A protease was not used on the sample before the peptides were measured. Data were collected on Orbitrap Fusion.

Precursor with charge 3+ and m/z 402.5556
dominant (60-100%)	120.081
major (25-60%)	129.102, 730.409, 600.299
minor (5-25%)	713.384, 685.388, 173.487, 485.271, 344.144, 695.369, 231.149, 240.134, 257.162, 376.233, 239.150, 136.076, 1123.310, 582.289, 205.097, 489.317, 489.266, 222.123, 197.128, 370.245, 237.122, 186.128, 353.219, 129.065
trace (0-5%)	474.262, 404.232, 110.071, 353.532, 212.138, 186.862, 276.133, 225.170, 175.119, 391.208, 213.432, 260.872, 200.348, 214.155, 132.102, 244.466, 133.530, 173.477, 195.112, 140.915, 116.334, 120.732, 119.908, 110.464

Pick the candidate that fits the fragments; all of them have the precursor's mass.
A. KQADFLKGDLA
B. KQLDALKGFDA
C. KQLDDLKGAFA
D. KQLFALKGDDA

Option: C; peptide: KQLDDLKGAFA.

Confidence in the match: confident, 99%
Identified fragments:
  120.081 b2-H2O(2+)
  129.065 internal GA
  186.128 internal KG
  237.122 y2
  239.150 b2-H2O
  240.134 b2-NH3
  257.162 b2
  276.133 internal GAF
  344.144 internal LDD
  353.219 b3-NH3
  370.245 b3
  404.232 internal KGAF
  485.271 b4
  582.289 b5-H2O
  600.299 b5
  685.388 a6
  695.369 b6-H2O
  713.384 b6